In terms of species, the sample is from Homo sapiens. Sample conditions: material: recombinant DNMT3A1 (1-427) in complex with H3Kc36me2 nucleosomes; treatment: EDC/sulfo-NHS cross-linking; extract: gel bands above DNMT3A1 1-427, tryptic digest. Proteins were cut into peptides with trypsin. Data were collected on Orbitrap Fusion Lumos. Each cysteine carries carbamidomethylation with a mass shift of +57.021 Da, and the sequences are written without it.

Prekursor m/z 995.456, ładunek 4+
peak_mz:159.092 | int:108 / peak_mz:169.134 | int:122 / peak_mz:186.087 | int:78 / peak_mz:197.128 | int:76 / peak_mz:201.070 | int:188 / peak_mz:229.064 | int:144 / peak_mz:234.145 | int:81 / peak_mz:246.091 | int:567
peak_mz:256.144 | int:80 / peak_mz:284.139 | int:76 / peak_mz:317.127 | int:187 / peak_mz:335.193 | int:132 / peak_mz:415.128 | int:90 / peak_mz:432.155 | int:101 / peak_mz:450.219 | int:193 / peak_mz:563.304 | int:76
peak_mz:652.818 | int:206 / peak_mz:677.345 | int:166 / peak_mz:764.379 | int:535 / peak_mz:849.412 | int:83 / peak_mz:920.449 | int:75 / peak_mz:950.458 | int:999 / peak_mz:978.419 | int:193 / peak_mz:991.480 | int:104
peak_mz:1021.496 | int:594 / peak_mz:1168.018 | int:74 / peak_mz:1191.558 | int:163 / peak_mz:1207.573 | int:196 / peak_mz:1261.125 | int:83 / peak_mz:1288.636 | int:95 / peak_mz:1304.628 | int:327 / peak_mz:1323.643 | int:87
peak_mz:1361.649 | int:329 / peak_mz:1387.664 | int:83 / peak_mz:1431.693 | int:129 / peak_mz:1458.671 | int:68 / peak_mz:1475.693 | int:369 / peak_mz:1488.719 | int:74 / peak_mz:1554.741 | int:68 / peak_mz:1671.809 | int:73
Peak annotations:
234.145	y2
335.193	y3
450.219	y4
563.304	y5
677.345	y6
764.379	y7
950.458	y8
1021.496	y9
1207.573	y10
1304.628	y11
652.818	y11^2+
1361.649	y12
1475.693	y13
246.091	b2
317.127	b3
432.155	b4
1458.671	y13-NH3
1671.809	y15-H2O
229.064	b2-NH3
415.128	b4-NH3
186.087	NA internal
256.144	PW-CO internal
284.139	PW internal
Candidates:
#1 MNADTDYSIAEAAFNK[Acetyl]GETAM[Oxidation]TINGPWAWSNIDTSK, 0.90
Mods: acetylation on K16 and oxidation on M21
Formula: C172H256N44O61S2
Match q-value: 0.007
From protein: Maltose/maltodextrin-binding periplasmic protein (malE, P0AEX9)
Observed mass: 3977.795 Da
Order taken from the database: M1-N2, T5-I23, S35-K36